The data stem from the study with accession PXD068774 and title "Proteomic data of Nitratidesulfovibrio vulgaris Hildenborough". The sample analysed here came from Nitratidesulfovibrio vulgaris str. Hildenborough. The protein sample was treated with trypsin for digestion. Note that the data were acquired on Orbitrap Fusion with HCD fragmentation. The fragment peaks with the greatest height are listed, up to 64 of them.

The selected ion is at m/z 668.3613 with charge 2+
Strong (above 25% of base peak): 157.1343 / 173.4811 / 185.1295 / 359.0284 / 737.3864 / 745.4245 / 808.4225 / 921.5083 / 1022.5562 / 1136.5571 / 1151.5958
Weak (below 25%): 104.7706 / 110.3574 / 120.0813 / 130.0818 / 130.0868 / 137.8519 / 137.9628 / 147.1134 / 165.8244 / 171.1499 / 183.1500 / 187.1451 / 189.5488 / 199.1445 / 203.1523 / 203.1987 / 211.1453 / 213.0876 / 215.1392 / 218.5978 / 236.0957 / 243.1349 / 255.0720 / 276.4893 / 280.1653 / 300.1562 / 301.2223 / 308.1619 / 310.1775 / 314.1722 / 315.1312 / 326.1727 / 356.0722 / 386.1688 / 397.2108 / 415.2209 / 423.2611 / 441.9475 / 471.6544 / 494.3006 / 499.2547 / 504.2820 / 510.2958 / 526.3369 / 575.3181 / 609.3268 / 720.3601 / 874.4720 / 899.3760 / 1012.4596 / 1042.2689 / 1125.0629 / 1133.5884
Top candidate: ALETLAQDALYK
Confidence: 99%
Monoisotopic mass: 1334.7082 Da; Cleavages seen: 10 of 11; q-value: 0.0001; Neutral mass: 1334.708 Da; Order not fixed by the main ion series: A1-L2
Fragment assignments:
y1	147.1134
y2	310.1775
y3	423.2611
y4	494.3006
y5	609.3268
y6	737.3864
y7	808.4225
y8	921.5083
y9	1022.5562
y10	1151.5958
b2	185.1295
b3	314.1722
b4	415.2209
y1-17	130.0868
y6-17	720.3601
y10-18	1133.5884
b4-18	397.2108
b5-18	510.2958
a2	157.1343
int. TL-28	187.1451
int. TL	215.1392
int. LE	243.1349
int. DAL	300.1562
int. AQD	315.1312
int. AQDA	386.1688